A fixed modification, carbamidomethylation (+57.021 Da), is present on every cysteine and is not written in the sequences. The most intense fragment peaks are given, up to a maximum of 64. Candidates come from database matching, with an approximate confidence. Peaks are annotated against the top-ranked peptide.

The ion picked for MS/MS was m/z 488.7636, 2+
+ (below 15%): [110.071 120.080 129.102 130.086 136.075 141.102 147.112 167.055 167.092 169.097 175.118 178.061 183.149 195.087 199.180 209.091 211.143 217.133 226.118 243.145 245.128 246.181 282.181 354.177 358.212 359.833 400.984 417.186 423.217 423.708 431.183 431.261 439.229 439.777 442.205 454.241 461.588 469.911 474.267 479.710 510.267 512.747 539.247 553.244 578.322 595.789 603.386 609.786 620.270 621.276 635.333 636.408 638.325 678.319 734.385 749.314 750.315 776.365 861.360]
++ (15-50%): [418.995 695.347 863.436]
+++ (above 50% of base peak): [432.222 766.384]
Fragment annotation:
- y1 +R, 175.118
- y3 +TY, 439.229
- y4 +A, 510.267
- y5 +Q, 638.325
- y6 +G, 695.347
- y7 +A, 766.384
- y8 +P, 863.436
- y8++, 432.222
- b2 +LP, 211.143
- b3 +A, 282.181
- y6-NH3, 678.319
- y8-H2O++, 423.217
- y8-NH3++, 423.708
- a2, 183.149
- int(PA-CO), 141.102
- int(PA), 169.097
- int(PAG), 226.118
- int(PAGQ), 354.177
- Y immonium, 136.075
Candidate sequences:
1. LPAGQATYR	0.99
Mods: none
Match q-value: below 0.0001
Source protein: Cysteine-rich protein 2-binding protein (KAT14, Q9H8E8)
Protein positions: 536-544
Organism: Homo sapiens
Order not shown by the fragments: T7-Y8

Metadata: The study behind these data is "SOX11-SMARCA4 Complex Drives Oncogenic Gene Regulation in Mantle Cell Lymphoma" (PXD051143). Organism: Homo sapiens. Recorded for this sample: strain: JVM2; material: nuclear protein extract; genotype: BioID2-SOX11 fusion; treatment: doxycycline 0.1 ug/mL and biotin 50 uM; time: 24 h; extract: streptavidin pull-down of biotinylated proteins. The proteins were cleaved with trypsin. Spectra were acquired by HCD fragmentation; the instrument was Orbitrap Fusion Lumos.